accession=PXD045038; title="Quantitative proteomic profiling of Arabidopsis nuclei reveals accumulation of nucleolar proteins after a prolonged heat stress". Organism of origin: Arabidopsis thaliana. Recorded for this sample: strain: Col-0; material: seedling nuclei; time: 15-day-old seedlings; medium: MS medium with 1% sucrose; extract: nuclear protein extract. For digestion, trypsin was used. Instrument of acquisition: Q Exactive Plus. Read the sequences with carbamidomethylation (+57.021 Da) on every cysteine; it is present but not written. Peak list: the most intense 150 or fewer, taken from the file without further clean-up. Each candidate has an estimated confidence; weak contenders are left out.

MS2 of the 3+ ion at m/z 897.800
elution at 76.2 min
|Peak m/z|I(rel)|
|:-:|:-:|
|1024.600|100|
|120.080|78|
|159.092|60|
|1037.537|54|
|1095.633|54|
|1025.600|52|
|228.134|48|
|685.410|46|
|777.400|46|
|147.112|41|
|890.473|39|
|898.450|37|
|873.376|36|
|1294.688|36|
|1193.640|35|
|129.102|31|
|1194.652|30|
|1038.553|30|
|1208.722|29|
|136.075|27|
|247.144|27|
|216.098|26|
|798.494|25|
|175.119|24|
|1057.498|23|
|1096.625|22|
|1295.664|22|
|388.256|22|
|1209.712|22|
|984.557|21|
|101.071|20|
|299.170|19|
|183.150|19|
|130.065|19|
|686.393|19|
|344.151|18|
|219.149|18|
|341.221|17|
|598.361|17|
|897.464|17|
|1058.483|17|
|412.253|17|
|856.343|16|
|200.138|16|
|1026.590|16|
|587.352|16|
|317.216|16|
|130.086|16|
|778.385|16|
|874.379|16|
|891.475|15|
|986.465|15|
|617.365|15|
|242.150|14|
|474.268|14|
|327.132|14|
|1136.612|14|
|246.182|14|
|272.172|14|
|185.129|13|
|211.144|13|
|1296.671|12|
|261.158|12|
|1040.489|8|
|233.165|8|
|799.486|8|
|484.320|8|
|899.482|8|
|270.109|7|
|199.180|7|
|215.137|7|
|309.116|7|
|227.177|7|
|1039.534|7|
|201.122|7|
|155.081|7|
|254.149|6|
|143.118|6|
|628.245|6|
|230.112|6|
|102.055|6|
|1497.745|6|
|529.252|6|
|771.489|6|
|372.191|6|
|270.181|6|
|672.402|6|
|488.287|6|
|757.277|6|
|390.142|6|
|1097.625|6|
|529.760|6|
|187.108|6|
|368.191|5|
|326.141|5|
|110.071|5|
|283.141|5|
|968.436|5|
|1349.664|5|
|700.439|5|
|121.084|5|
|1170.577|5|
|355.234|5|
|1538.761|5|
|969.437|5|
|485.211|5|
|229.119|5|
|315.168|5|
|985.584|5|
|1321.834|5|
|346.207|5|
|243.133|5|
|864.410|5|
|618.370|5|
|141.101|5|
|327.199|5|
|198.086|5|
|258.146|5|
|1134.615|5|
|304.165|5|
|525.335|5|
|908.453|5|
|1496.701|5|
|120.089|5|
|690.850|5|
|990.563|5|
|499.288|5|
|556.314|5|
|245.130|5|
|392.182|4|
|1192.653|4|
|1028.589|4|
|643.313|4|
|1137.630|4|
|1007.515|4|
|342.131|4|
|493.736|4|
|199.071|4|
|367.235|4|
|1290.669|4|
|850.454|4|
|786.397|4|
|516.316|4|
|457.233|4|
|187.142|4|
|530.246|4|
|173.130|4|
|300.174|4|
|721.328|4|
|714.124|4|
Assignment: QSQWDEVIALNLTGVFLCTQAAVK 99%
Chemical formula: C120H191N31O37S
Explained intensity: 50%
Order taken from the database: Q1-S2, D5-V7, N11-L12
Annotation: 147.112 y1, 246.182 y2, 317.216 y3, 388.256 y4, 516.316 y5, 617.365 y6, 777.400 y7, 890.473 y8, 1037.537 y9, 1136.612 y10, 1193.640 y11, 1294.688 y12, 216.098 b2, 344.151 b3, 530.246 b4, 873.376 b7, 986.465 b8, 1057.498 b9, 1170.577 b10, 129.102 y1-H2O, 130.086 y1-NH3, 499.288 y5-NH3, 198.086 b2-H2O, 199.071 b2-NH3, 326.141 b3-H2O, 327.132 b3-NH3, 628.245 b5-NH3, 757.277 b6-NH3, 856.343 b7-NH3, 968.436 b8-H2O, 1040.489 b9-NH3, 1538.761 b14-NH3, 101.071 a1, 185.129 internal-IA, 200.138 internal-LN-CO, 201.122 internal-EV-CO, 219.149 internal-VF-CO, 228.134 internal-LN, 229.119 internal-EV, 230.112 internal-TQ, 233.165 internal-FL-CO, 242.150 internal-AAV, 247.144 internal-VF, 258.146 internal-TGV, 261.158 internal-FL, 299.170 internal-ALN, 304.165 internal-GVF, 341.221 internal-LNL, 372.191 internal-TQAA, 390.142 internal-CTQ, 457.233 internal-DEVI, 102.055 immonium E, 120.080 immonium F, 159.092 immonium W, 121.084 immonium F isotope, 300.174 internal-ALN isotope, 618.370 y6 isotope, 874.379 b7 isotope, 891.475 y8 isotope, 969.437 b8-H2O isotope, 1194.652 y11 isotope